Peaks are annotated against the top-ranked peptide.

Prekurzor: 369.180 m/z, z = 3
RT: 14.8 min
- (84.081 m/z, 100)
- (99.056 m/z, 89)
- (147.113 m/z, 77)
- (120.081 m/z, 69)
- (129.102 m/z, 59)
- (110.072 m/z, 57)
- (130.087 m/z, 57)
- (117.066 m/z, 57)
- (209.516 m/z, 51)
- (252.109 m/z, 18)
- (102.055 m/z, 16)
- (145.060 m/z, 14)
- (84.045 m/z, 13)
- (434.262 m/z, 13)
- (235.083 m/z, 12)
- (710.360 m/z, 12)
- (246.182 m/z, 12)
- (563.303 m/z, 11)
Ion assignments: 147.113 y1; 246.182 y2; 434.262 y4; 563.303 y5; 145.060 b2; 129.102 y1-H2O; 130.087 y1-NH3; 117.066 a2; 252.109 int(NH); 84.045 immonium E-H2O; 84.081 immonium K-NH3; 102.055 immonium E; 110.072 immonium H; 120.081 immonium F
First choice: GSNHFESTVK [confident, 99%]
PTMs: none
Formula: C47H72N14O17
Calculated monoisotopic mass: 1104.5200 Da
Bond coverage: 5 of 9
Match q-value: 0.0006
Observed mass: 1104.518 Da

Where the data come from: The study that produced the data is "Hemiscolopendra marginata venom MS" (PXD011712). The sample is from Hemiscolopendra marginata. The sample: material: whole venom; treatment: spiked with E. coli protein standards. The proteins underwent trypsin digestion. For these measurements the instrument was Q Exactive.